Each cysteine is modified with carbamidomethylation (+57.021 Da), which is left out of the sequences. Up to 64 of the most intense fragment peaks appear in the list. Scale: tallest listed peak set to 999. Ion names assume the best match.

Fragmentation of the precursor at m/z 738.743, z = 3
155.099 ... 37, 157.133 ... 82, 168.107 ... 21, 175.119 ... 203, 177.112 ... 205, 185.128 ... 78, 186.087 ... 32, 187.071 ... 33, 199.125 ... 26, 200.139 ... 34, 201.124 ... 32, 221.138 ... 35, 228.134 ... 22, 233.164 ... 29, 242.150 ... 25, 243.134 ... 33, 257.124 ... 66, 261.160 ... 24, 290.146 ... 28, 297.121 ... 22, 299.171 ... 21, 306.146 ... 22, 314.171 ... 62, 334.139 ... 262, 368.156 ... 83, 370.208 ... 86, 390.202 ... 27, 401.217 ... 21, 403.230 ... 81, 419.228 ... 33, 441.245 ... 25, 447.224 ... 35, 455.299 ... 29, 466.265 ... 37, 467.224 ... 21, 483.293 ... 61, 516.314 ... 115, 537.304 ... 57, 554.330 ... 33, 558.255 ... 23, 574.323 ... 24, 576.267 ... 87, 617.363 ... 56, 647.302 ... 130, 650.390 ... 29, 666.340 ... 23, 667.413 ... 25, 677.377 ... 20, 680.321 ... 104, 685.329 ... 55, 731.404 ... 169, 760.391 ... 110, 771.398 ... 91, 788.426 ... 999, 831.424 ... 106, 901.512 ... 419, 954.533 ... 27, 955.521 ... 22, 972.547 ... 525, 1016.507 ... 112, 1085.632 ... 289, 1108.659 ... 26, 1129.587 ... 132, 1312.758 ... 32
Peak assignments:
175.119  y1 +R
290.146  y2 +D
403.230  y3 +I
516.314  y4 +L
617.363  y5 +T
731.404  y6 +N
788.426  y7 +G
901.512  y8 +L
972.547  y9 +A
1085.632  y10 +L
1312.758  y12 +NI
187.071  b2 +AD
334.139  b3 +F
447.224  b4 +L
576.267  b5 +E
647.302  b6 +A
760.391  b7 +I
831.424  b8 +A
1016.507  b10 +AN
1129.587  b11 +I
771.398  y7-NH3
954.533  y9-H2O
955.521  y9-NH3
558.255  b5-H2O
306.146  a3
419.228  a4
157.133  AI-CO internal
185.128  AI internal
186.087  AN internal
200.139  NI-CO internal
228.134  NI internal
233.164  FL-CO internal
242.150  ALG internal
243.134  LE internal
257.124  AAN internal
261.160  FL internal
299.171  ANI internal
314.171  LEA internal
370.208  IAAN internal
390.202  FLE internal
Match: ADFLEAIAANILALGNTLIDR (prob. 99%)
Elemental formula: C99H164N26O31
Calculated mass: 2213.2056 Da
Explained intensity: 82%
Bonds covered: 19 of 20
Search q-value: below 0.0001
Source protein: 2,5-dioxovalerate dehydrogenase (H16_B0212, Q0K4R1)
Organism: Cupriavidus necator
Residues whose order the peaks leave open: A1-D2

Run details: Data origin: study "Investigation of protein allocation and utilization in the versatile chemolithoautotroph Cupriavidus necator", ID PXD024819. The specimen is from Cupriavidus necator H16. Conditions of this sample: strain: H16 (DSM 428); genome: GCA_000009285.2; material: whole cells; setting: chemostat steady state; medium: minimal medium, ammonium limitation (fructose carbon source); dilution rate: 0.20 per hour. Proteins were digested with trypsin. Fragmentation by HCD; spectra measured on Q Exactive HF.